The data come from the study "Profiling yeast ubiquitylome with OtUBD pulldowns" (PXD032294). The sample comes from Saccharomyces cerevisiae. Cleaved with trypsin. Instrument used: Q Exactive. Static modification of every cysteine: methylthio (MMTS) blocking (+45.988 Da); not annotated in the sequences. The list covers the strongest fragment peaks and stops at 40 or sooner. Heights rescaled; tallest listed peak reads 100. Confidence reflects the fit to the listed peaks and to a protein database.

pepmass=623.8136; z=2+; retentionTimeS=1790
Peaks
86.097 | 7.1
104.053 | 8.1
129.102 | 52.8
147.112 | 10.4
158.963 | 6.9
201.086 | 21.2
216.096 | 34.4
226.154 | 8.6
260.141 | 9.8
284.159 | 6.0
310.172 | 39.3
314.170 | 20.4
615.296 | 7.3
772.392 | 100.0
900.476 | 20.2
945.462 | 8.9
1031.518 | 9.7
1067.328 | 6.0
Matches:
  NTMKPEGTVNR (very likely, 90%)
Modifications: none | Monoisotopic mass: 1245.6136 Da | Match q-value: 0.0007 | Source protein: Putative flavin carrier protein 3 (FLC3, P53121) | Species: Saccharomyces cerevisiae
What each peak is: Imm-M at 104.053 | b2 at 216.096 | internal KP at 226.154 | internal MK at 260.141 | parent-NH3^2+ at 615.296 | y7 at 772.392 | y8 at 900.476 | y9 at 1031.518